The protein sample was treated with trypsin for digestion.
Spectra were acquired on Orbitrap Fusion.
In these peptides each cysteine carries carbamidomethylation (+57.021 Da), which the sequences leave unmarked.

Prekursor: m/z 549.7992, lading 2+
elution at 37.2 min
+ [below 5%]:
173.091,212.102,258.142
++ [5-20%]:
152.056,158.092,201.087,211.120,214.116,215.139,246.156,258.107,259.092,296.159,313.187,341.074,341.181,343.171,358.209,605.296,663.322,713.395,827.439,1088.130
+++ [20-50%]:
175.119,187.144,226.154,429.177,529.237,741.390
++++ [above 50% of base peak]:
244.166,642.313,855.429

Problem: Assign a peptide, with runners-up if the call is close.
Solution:
* ARDADLVNPK (secure, 99%)

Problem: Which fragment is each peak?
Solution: 244.166 is y2+, 358.209 is y3+, 343.171 is b3+, 529.237 is b5+, 642.313 is b6+, 741.390 is b7+, 855.429 is b8+, 226.154 is y2-H2O+, 341.181 is y3-NH3+, 211.120 is b2-NH3+, 713.395 is a7+, 827.439 is a8+, 212.102 is int(NP), 214.116 is int(VN)

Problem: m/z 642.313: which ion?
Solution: Peak m/z 642.313 -> b6+: the first 6 residues (ARDADL), charge 1+.